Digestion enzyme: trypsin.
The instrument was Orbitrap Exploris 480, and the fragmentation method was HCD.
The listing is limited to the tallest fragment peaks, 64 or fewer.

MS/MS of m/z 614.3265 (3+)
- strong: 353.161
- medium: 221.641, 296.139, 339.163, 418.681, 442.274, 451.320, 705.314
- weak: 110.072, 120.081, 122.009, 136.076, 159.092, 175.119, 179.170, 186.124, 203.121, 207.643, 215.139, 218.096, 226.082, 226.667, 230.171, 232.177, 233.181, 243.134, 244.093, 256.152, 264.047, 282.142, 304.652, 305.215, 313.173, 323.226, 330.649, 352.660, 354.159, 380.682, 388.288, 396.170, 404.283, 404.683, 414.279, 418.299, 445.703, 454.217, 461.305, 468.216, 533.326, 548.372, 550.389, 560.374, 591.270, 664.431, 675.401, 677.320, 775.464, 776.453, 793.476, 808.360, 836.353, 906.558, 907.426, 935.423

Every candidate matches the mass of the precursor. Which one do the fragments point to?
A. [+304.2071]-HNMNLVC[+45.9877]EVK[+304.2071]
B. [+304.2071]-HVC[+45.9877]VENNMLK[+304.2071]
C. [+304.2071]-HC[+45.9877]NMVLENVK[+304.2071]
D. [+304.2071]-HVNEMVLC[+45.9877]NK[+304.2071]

C fits best. The counts of b and y ions that match are 4 for A, 3 for B, 15 for C and 3 for D.

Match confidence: firm
Fragment matches:
* 451.320 = y1
* 550.389 = y2
* 664.431 = y3
* 793.476 = y4
* 906.558 = y5
* 442.274 = b1
* 221.641 = b1(2+)
* 591.270 = b2
* 296.139 = b2(2+)
* 705.314 = b3
* 353.161 = b3(2+)
* 836.353 = b4
* 418.681 = b4(2+)
* 935.423 = b5
* 468.216 = b5(2+)
* 775.464 = y4-H2O
* 776.453 = y4-NH3
* 414.279 = a1
* 677.320 = a3
* 808.360 = a4
* 907.426 = a5
* 215.139 = internal-LE-CO
* 226.082 = internal-EN-H2O
* 243.134 = internal-LE
* 244.093 = internal-EN
* 264.047 = internal-C[+45.9877]N
* 110.072 = immonium H
* 305.215 = intact tag